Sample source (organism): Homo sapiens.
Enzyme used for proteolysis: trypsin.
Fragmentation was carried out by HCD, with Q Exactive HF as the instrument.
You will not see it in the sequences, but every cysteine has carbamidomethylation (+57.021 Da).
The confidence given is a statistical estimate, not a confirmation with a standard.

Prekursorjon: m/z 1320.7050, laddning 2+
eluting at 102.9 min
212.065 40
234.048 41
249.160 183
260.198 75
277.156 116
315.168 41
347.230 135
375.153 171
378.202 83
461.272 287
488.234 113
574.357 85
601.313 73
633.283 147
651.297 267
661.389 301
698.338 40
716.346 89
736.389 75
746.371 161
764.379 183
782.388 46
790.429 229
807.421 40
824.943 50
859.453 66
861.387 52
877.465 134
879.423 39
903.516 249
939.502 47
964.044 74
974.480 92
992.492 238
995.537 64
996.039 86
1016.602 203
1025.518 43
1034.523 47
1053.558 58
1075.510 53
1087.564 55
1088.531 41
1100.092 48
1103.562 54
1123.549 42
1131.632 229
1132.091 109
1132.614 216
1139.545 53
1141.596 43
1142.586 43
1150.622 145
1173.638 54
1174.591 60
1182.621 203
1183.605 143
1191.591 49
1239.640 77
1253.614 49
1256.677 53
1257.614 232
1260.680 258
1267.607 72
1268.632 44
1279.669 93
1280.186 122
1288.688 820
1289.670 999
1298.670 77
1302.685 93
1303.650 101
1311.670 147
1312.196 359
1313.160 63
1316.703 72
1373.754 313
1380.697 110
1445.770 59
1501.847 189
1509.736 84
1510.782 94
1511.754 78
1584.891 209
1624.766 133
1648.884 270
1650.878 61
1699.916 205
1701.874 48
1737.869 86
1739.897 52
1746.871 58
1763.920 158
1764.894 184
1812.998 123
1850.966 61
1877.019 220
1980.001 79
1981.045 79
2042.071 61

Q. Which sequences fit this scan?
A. YITGTDILDM[Oxidation]KLEDILESINSIK (confidence 90%)

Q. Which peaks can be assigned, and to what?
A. 260.198 y2; 347.230 y3; 461.272 y4; 574.357 y5; 661.389 y6; 790.429 y7; 903.516 y8; 1016.602 y9; 1131.632 y10; 1260.680 y11; 1373.754 y12; 1501.847 y13; 1648.884 y14; 824.943 y14^2; 1763.920 y15; 1877.019 y16; 995.537 y17^2; 1103.562 y19^2; 1132.091 y20^2; 1182.621 y21^2; 277.156 b2; 378.202 b3; 651.297 b6; 764.379 b7; 877.465 b8; 992.492 b9; 1139.545 b10; 1267.607 b11; 1380.697 b12; 1509.736 b13; 1624.766 b14; 1737.869 b15; 1850.966 b16; 1980.001 b17; 1584.891 y14-CH4SO; 1699.916 y15-CH4SO; 1746.871 y15-NH3; 1812.998 y16-CH4SO; 1100.092 y20-CH4SO^2; 1150.622 y21-CH4SO^2; 633.283 b6-H2O; 746.371 b7-H2O; 859.453 b8-H2O; 974.480 b9-H2O; 1316.703 b12-CH4SO; 1025.518 b18-NH3^2; 249.160 a2; 736.389 a7; 1288.688 precursor-CH4SO^2; 1311.670 precursor-H2O^2; 1312.196 precursor-NH3^2; 315.168 internal-SIN; 375.153 internal-TGTD; 996.039 y17^2 M+1

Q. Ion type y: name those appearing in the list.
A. y2, y3, y4, y5, y6, y7, y8, y9, y10, y11, y12, y13, y14, y15, y16, y17, y19, y20 and y21.

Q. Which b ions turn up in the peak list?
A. b2, b3, b6, b7, b8, b9, b10, b11, b12, b13, b14, b15, b16 and b17.

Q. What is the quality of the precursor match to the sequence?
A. Expected m/z 1320.6881; deviation +12.8 ppm.